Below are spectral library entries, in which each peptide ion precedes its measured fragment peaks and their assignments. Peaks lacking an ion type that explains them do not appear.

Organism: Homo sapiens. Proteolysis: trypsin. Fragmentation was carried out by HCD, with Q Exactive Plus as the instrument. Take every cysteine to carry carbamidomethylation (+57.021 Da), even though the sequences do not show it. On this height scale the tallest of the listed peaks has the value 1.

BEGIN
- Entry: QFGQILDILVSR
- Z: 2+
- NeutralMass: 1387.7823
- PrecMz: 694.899
ProductMz, I, annotation
120.081, 0.43, imm F
175.120, 0.14, y1
186.088, 0.22, int. GQ
248.139, 0.25, a2
258.123, 0.11, b2-H2O
259.106, 0.10, b2-NH3
276.135, 0.13, b2
333.153, 0.28, b3
344.191, 0.05, y3-NH3
361.218, 0.15, y3
443.205, 0.07, b4-H2O
444.188, 0.28, b4-NH3
474.303, 0.20, y4
556.290, 0.07, b5-H2O
587.388, 0.25, y5
685.896, 1.00, p-H2O(2+)
702.415, 0.39, y6
815.499, 0.80, y7
928.584, 0.43, y8
1056.643, 0.08, y9
1113.666, 0.60, y10
1260.742, 0.08, y11
END
Probability correct: 0.99

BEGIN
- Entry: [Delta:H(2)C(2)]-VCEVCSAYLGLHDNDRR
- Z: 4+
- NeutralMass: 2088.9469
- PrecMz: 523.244
ProductMz, I, annotation
110.071, 0.16, imm H
112.088, 0.05, imm R-NH3
133.043, 0.24, imm C(cam)
136.076, 0.97, imm Y
175.119, 0.25, y1
249.160, 0.10, int. YL-CO
258.125, 0.05, a2
277.153, 0.05, int. YL
286.121, 0.17, b2
331.219, 0.25, y2
398.179, 0.07, y6-NH3(2+)
406.693, 0.11, y6(2+)
415.165, 0.54, b3
420.211, 0.08, y10(3+)
463.235, 0.07, y7(2+)
483.231, 0.08, y8-NH3(2+)
486.241, 0.05, a4
491.744, 1.00, y8(2+)
514.231, 0.48, b4
539.282, 0.07, y9-H2O(2+)
548.285, 0.83, y9(2+)
560.292, 0.09, y4
620.806, 0.06, y10-H2O(2+)
621.312, 0.15, y10-NH3(2+)
629.818, 0.99, y10(2+)
656.828, 0.05, y11-NH3(2+)
665.336, 0.28, y11(2+)
674.263, 0.10, b5
700.342, 0.05, y12-NH3(2+)
708.854, 0.33, y12(2+)
743.280, 0.12, b6-H2O
788.867, 0.08, y13(2+)
814.330, 0.10, b7-H2O
END
Probability correct: 0.90

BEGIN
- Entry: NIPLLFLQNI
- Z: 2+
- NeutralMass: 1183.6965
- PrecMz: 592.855
ProductMz, I, annotation
120.081, 0.04, imm F
132.102, 0.09, y1
183.149, 0.06, int. IP-CO
200.139, 1.00, a2
211.144, 0.16, int. IP
228.134, 0.22, b2
229.117, 0.10, y2-NH3
233.165, 0.02, int. LF-CO
242.150, 0.10, int. LQ
243.108, 0.03, int. QN
246.145, 0.17, y2
261.159, 0.07, int. LF
324.228, 0.22, int. IPL
325.186, 0.03, b3
356.193, 0.08, y3-H2O
357.174, 0.06, y3-NH3
374.203, 0.04, y3
389.218, 0.03, int. FLQ
438.270, 0.07, b4
471.297, 0.21, int. PLLF
487.289, 0.03, y4
551.357, 0.06, b5
584.380, 0.13, int. PLLFL
617.320, 0.03, y5-NH3
634.357, 0.02, y5
670.430, 0.02, a6
698.422, 0.09, b6
712.438, 0.10, int. PLLFLQ
811.509, 0.02, b7
957.564, 0.10, y8
END
Probability correct: 0.99